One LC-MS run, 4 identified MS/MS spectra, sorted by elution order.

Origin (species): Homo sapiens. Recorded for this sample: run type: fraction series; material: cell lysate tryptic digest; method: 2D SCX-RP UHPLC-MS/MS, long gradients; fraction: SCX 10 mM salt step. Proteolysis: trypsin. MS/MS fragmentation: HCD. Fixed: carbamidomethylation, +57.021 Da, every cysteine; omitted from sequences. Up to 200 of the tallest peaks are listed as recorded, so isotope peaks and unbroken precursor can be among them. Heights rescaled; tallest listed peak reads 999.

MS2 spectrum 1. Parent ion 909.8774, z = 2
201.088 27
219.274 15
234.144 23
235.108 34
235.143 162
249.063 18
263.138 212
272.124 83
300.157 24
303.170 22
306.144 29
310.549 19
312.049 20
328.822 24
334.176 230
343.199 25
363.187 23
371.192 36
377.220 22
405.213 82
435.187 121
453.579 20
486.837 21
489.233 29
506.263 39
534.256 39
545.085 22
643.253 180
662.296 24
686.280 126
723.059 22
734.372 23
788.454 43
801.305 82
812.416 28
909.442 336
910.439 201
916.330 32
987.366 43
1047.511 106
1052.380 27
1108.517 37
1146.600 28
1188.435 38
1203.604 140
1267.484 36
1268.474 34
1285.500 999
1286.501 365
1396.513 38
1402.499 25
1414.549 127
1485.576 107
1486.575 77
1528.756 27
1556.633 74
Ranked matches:
1. VYAAEPSNADDCYQ[+0.9840]SK (very strong)
Annotation: 201.088 -> internal AE | 234.144 -> y2 | 235.108 -> internal YA | 235.143 -> a2 | 263.138 -> b2 | 272.124 -> internal AAE | 306.144 -> internal YAA | 334.176 -> b3 | 363.187 -> y3 | 377.220 -> a4 | 405.213 -> b4 | 435.187 -> internal YAAE | 506.263 -> a5 | 534.256 -> b5 | 643.253 -> y11²⁺ | 686.280 -> y5 | 801.305 -> y6 | 916.330 -> y7 | 987.366 -> y8 | 1188.435 -> y10 | 1267.484 -> y11-H2O | 1285.500 -> y11 | 1286.501 -> y11+i | 1414.549 -> y12 | 1485.576 -> y13 | 1486.575 -> y13+i

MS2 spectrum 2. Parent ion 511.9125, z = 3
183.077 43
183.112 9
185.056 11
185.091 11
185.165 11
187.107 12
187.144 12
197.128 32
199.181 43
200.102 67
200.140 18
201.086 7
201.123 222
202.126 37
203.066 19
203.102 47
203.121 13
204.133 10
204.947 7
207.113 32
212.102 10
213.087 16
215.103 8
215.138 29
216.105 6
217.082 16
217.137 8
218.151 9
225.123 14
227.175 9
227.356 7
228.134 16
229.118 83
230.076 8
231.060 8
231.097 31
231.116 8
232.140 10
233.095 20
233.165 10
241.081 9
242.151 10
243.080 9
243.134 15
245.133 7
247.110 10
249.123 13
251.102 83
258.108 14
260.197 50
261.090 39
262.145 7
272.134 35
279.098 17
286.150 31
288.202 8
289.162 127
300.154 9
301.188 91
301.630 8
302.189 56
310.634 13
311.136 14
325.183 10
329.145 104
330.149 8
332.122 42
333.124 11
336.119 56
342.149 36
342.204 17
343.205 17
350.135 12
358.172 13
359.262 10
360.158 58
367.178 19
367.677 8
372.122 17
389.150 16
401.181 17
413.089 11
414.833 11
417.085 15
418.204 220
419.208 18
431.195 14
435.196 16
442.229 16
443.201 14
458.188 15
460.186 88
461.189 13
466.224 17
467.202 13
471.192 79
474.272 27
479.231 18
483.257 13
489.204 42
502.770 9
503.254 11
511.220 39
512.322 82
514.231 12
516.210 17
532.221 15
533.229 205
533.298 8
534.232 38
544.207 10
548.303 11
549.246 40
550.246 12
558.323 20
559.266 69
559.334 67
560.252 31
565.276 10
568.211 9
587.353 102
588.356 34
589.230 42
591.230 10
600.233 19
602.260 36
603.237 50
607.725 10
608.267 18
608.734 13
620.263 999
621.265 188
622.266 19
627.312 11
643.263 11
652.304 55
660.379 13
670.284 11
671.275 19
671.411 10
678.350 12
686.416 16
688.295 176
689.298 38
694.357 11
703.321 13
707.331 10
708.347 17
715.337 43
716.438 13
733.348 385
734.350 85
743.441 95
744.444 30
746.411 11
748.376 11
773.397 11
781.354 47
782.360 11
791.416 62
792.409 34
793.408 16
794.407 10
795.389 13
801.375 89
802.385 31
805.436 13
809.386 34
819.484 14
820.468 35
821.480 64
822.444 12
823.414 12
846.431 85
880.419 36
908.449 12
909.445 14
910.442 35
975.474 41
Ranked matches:
1. AQQ[+0.9840]MVEILSDENR (strong)
Annotation: 183.077 -> b2-NH3 | 183.112 -> internal LS-H2O | 185.056 -> internal SD-H2O | 199.181 -> internal IL-CO | 200.102 -> b2 | 201.123 -> internal LS | 202.126 -> internal LS+i | 203.066 -> internal SD | 203.121 -> internal MV-CO | 215.138 -> internal EI-CO | 225.123 -> internal EI-H2O | 227.175 -> internal IL | 229.118 -> internal VE | 231.116 -> internal MV | 233.095 -> internal Q[+0.9840]M-CO | 243.134 -> internal EI | 258.108 -> internal QQ[+0.9840] | 261.090 -> internal Q[+0.9840]M | 272.134 -> y2-NH3 | 289.162 -> y2 | 301.630 -> y5-H2O²⁺ | 310.634 -> y5²⁺ | 311.136 -> b3-H2O | 329.145 -> b3 | 330.149 -> b3+i | 342.204 -> internal VEI | 358.172 -> y6-H2O²⁺ | 360.158 -> internal Q[+0.9840]MV | 367.178 -> y6²⁺ | 367.677 -> y6²⁺+i | 389.150 -> internal QQ[+0.9840]M | 401.181 -> y3-NH3 | 418.204 -> y3 | 419.208 -> y3+i | 460.186 -> b4 | 461.189 -> b4+i | 479.231 -> y8-H2O²⁺ | 489.204 -> internal Q[+0.9840]MVE | 533.229 -> y4 | 534.232 -> y4+i | 603.237 -> y5-NH3 | 620.263 -> y5 | 621.265 -> y5+i | 622.266 -> y5+2i | 670.284 -> b6-H2O | 671.275 -> b6-NH3 | 688.295 -> b6 | 689.298 -> b6+i | 715.337 -> y6-H2O | 733.348 -> y6 | 734.350 -> y6+i | 801.375 -> b7 | 802.385 -> b7+i | 846.431 -> y7 | 975.474 -> y8

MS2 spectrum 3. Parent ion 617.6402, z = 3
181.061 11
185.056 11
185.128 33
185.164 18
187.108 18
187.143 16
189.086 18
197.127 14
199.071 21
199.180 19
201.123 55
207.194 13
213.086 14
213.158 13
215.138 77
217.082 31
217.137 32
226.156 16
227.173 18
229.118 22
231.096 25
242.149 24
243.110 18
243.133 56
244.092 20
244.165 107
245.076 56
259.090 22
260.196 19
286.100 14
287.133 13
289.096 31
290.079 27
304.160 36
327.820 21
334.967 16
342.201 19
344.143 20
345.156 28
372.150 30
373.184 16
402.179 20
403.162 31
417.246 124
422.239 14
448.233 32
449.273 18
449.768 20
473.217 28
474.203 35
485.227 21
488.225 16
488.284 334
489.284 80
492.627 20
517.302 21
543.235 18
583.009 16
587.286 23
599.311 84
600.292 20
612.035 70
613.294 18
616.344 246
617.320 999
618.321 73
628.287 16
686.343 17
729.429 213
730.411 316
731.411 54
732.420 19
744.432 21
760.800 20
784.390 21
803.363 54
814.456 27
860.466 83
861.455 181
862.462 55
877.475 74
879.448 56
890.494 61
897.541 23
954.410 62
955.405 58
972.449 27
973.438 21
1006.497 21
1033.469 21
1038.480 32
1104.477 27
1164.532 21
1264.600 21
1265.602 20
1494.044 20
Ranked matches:
1. ALCQ[+0.9840]ITDSTMLQAIER (strong)
Annotation: 185.128 -> b2 | 287.133 -> y2-NH3 | 304.160 -> y2 | 345.156 -> b3 | 403.162 -> internal LCQ[+0.9840] | 417.246 -> y3 | 474.203 -> b4 | 488.284 -> y4 | 489.284 -> y4+i | 587.286 -> b5 | 599.311 -> y5-NH3 | 729.429 -> y6 | 803.363 -> b7 | 860.466 -> y7 | 973.438 -> b9-H2O | 1104.477 -> b10-H2O

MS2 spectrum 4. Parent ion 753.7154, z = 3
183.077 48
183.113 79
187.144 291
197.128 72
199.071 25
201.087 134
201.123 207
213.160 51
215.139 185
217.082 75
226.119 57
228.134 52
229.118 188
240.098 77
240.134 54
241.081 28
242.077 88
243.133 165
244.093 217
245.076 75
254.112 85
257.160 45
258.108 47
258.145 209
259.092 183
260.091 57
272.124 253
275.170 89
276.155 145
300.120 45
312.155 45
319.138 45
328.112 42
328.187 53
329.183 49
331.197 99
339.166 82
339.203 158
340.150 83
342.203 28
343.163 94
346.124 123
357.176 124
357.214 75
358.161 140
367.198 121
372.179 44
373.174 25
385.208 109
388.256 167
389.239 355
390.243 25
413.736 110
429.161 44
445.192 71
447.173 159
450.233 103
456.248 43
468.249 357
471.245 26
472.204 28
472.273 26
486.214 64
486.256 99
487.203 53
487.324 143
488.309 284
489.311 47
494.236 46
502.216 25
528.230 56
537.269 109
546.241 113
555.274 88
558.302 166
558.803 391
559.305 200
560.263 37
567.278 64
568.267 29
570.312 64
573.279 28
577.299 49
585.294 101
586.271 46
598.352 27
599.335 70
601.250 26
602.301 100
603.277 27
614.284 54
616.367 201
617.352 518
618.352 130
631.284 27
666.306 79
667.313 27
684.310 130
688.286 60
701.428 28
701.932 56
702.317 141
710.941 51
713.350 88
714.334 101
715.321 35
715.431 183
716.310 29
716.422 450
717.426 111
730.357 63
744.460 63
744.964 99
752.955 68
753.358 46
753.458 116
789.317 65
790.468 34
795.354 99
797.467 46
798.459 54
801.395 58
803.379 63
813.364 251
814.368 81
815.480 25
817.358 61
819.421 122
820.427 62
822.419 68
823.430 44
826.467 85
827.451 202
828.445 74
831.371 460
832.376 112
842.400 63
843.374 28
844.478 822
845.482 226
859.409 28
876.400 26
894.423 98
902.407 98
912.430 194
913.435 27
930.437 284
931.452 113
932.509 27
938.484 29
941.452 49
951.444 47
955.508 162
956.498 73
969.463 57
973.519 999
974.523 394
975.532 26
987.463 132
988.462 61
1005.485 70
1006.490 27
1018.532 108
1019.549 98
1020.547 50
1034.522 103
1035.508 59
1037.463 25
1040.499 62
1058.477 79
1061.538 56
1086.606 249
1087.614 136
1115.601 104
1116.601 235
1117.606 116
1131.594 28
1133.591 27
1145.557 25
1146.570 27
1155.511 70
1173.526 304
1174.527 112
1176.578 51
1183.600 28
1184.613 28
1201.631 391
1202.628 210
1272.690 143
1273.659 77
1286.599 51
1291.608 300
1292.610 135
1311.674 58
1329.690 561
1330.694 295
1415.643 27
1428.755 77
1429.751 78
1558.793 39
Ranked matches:
1. EAALTSEEVGADLEQVEVLQ[+0.9840]K (very strong)
Annotation: 183.077 -> b2-H2O | 187.144 -> internal LT-CO | 197.128 -> internal LT-H2O | 199.071 -> internal SE-H2O | 201.087 -> b2 | 201.123 -> internal EV-CO | 213.160 -> internal VL | 215.139 -> internal LT | 217.082 -> internal SE | 228.134 -> internal QV | 229.118 -> internal EV | 240.098 -> internal EQ-H2O | 241.081 -> internal EE-H2O | 243.133 -> internal LE | 244.093 -> internal GAD | 254.112 -> b3-H2O | 258.108 -> internal EQ | 258.145 -> y2-H2O | 259.092 -> internal EE | 272.124 -> b3 | 276.155 -> y2 | 328.112 -> internal SEE-H2O | 328.187 -> internal VEV | 339.166 -> internal EQV-H2O | 340.150 -> internal EEV-H2O | 342.203 -> internal EVL | 343.163 -> internal VGAD | 346.124 -> internal SEE | 357.176 -> internal EQV | 357.214 -> a4 | 358.161 -> internal EEV | 367.198 -> b4-H2O | 385.208 -> b4 | 389.239 -> y3 | 390.243 -> y3+i | 413.736 -> y7-H2O²⁺ | 445.192 -> internal SEEV | 447.173 -> internal TSEE | 456.248 -> internal QVEV | 468.249 -> b5-H2O | 471.245 -> internal EVLQ[+0.9840] | 486.256 -> b5 | 488.309 -> y4 | 489.311 -> y4+i | 555.274 -> b6-H2O | 599.335 -> y5-H2O | 617.352 -> y5 | 618.352 -> y5+i | 716.422 -> y6 | 717.426 -> y6+i | 803.379 -> a8 | 813.364 -> b8-H2O | 814.368 -> b8-H2O+i | 826.467 -> y7-H2O | 827.451 -> y7-NH3 | 831.371 -> b8 | 832.376 -> b8+i | 844.478 -> y7 | 845.482 -> y7+i | 912.430 -> b9-H2O | 913.435 -> b9-H2O+i | 930.437 -> b9 | 955.508 -> y8-H2O | 956.498 -> y8-NH3 | 973.519 -> y8 | 974.523 -> y8+i | 975.532 -> y8+2i | 987.463 -> b10 | 988.462 -> b10+i | 1040.499 -> b11-H2O | 1086.606 -> y9 | 1087.614 -> y9+i | 1155.511 -> b12-H2O | 1173.526 -> b12 | 1174.527 -> b12+i | 1184.613 -> y10-NH3 | 1201.631 -> y10 | 1202.628 -> y10+i | 1311.674 -> y12-H2O | 1329.690 -> y12 | 1330.694 -> y12+i | 1415.643 -> b14 | 1428.755 -> y13 | 1429.751 -> y13+i